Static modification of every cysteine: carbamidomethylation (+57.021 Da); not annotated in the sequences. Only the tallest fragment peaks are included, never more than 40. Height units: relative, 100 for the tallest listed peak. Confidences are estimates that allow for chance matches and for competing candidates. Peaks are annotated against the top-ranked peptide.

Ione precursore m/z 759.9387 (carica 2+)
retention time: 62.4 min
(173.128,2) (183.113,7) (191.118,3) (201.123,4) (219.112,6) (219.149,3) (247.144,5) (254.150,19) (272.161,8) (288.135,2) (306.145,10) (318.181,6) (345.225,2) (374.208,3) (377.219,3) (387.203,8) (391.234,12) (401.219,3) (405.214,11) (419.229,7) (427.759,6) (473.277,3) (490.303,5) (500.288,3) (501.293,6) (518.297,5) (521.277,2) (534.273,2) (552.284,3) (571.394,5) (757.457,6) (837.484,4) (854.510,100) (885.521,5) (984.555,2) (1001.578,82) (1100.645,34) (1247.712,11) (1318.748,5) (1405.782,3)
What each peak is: no assignments
Matches: unidentified

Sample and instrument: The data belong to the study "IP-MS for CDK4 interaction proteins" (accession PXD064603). The sample was sourced from Homo sapiens. Sample conditions: strain: HEK-293T; material: cells; genotype: Flag empty vector; treatment: anti-Flag immunoprecipitation; time: 48 h after transfection; extract: Flag M2-agarose pull-down, SDS-PAGE. Peptides were produced with trypsin as the protease. The peptide ions were fragmented by HCD; the mass spectrometer was Orbitrap Fusion Lumos.